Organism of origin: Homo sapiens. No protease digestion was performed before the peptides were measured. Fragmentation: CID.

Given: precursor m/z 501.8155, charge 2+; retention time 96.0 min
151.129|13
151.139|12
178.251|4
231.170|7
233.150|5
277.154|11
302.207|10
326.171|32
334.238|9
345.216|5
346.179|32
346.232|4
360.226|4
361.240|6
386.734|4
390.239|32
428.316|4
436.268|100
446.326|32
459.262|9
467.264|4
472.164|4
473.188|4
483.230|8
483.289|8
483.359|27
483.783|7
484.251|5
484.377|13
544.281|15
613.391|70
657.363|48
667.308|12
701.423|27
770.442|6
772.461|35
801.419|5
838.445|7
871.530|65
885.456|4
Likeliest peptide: IYIPTLAVL 99%
Precursor mass error: +0.3 ppm | Backbone bonds with an ion: 5 of 8 | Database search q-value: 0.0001 | From protein: Lysosomal protective protein (CTSA, P10619) | Organism: Homo sapiens | Neutral mass: 1001.616 Da | Order not shown by the fragments: I1-Y2, P4-L6
Marked peaks:
| m/z | ion |
|---|---|
| 231.170 | y2 |
| 277.154 | b2 |
| 302.207 | y3 |
| 390.239 | b3 |
| 613.391 | y6 |
| 701.423 | b6 |
| 772.461 | b7 |
| 871.530 | b8 |
Likely co-fragmented peptide: ALDIMIPMV, 2+, precursor 501.77. Ions: y3 346.179, y4 459.262, b5 544.281, b6 657.363, b8 885.456